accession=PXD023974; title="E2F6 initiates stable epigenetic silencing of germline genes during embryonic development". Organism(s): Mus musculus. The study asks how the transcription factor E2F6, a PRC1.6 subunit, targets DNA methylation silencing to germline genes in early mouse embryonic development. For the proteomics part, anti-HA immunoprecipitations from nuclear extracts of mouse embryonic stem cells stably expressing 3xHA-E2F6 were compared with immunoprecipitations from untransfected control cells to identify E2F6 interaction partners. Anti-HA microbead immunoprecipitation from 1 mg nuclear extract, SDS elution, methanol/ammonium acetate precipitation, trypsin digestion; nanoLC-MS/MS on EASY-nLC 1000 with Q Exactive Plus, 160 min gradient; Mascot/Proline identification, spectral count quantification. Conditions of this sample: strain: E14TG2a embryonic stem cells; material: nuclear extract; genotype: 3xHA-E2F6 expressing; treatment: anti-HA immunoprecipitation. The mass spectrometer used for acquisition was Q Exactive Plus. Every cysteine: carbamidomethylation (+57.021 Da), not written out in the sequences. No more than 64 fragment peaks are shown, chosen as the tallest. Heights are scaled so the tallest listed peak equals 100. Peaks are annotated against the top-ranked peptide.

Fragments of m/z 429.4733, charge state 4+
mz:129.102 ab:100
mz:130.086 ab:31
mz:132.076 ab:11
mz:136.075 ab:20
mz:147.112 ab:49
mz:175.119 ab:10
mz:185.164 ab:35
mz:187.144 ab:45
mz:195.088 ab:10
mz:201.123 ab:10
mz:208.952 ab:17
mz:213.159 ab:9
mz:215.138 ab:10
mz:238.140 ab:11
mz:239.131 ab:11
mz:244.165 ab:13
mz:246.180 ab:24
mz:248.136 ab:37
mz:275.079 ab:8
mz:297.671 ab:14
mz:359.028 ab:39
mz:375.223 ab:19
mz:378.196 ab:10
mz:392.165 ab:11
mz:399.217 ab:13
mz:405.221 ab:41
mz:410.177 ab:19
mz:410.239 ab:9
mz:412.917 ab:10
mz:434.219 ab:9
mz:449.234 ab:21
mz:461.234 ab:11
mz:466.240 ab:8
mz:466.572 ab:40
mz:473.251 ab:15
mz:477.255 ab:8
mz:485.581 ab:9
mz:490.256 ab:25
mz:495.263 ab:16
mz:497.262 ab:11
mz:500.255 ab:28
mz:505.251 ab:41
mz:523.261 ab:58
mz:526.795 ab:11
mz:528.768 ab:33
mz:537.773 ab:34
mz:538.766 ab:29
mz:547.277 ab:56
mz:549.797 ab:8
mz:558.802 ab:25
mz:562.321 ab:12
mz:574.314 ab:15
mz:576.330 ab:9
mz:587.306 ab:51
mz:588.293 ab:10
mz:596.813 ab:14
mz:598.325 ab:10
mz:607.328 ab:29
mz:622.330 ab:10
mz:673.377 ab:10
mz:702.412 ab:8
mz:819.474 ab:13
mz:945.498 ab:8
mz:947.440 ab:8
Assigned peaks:
147.112,y(1)
246.180,y(2)
375.223,y(3)
819.474,y(7)
410.239,y(7) 2+
490.256,y(8) 2+
547.277,y(9) 2+
596.813,y(10) 2+
410.177,b(5)
523.261,b(6)
622.330,b(7)
129.102,y(1)-H2O
130.086,y(1)-NH3
538.766,y(9)-NH3 2+
588.293,y(10)-NH3 2+
392.165,b(5)-H2O
505.251,b(6)-H2O
495.263,a(6)
What it could be:
1) AGHGSLVNCGMKKEVK [high, 99%]
Chemical formula: C71H123N23O22S2
Theoretical neutral mass: 1713.8654 Da
Bonds covered: 8 of 15
Source protein: 28S rRNA (uridine-N(3))-methyltransferase (Spout1, Q3UHX9)
Residues: 202-217
Species: Mus musculus
Observed mass: 1713.864 Da
Stretches of unproven order: A1-S5, G10-K13